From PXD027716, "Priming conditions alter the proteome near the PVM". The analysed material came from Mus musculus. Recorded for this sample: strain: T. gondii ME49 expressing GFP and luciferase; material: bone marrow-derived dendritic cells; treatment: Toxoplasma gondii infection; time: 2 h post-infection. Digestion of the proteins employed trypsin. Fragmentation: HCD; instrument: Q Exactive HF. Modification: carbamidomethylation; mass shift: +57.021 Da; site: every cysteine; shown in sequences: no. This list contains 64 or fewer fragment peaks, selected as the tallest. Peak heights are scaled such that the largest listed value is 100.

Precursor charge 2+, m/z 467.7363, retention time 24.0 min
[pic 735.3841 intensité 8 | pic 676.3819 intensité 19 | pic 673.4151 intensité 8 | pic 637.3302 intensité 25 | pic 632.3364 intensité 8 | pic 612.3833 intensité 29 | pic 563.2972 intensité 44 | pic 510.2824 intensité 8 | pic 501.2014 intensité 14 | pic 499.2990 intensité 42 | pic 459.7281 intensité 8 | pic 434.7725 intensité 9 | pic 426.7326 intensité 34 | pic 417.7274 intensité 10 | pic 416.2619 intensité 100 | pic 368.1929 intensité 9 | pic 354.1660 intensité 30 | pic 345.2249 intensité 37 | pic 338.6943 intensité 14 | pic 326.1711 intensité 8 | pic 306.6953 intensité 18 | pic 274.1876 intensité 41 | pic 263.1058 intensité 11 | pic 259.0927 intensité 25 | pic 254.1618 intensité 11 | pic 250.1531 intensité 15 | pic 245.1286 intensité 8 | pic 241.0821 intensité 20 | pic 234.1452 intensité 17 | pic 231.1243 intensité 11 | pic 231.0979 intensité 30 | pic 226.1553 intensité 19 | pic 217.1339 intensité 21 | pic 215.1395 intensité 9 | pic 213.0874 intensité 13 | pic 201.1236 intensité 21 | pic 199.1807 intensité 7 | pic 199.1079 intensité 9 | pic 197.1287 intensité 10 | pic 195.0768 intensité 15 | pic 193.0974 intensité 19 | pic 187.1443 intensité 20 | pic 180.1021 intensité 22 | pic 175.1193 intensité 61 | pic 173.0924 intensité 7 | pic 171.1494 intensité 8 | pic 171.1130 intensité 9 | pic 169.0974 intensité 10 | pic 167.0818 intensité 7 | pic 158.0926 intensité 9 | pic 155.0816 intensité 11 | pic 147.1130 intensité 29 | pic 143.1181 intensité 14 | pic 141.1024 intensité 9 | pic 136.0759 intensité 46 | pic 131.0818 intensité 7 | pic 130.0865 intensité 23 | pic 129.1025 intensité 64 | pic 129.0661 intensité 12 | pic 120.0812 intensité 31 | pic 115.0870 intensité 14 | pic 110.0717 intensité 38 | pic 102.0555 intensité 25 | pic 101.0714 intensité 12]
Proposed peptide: EELM(ox)AAVR
Posterior probability: 0.99
Mods: oxidation on M4; Formula: C38H67N11O14S; Calculated mass: 933.4590 Da; Explained intensity: 43%; Bonds covered: 6 of 7; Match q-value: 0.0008; From protein: 26S proteasome non-ATPase regulatory subunit 6 (Psmd6, Q99JI4); Location: 39-46; Species: Mus musculus; Observed mass: 933.458 Da; Residues whose order the peaks leave open: none
Peak annotations: a1+ at 102.06 | y1-NH3+ at 158.09 | y1+ at 175.12 | a2+ at 231.10 | b2-H2O+ at 241.08 | b2+ at 259.09 | y2+ at 274.19 | y6-CH4SO++ at 306.70 | y6++ at 338.69 | y3+ at 345.22 | b3-H2O+ at 354.17 | y4+ at 416.26 | y5-CH4SO+ at 499.30 | b4-H2O+ at 501.20 | y5+ at 563.30 | y6-CH4SO+ at 612.38 | y6+ at 676.38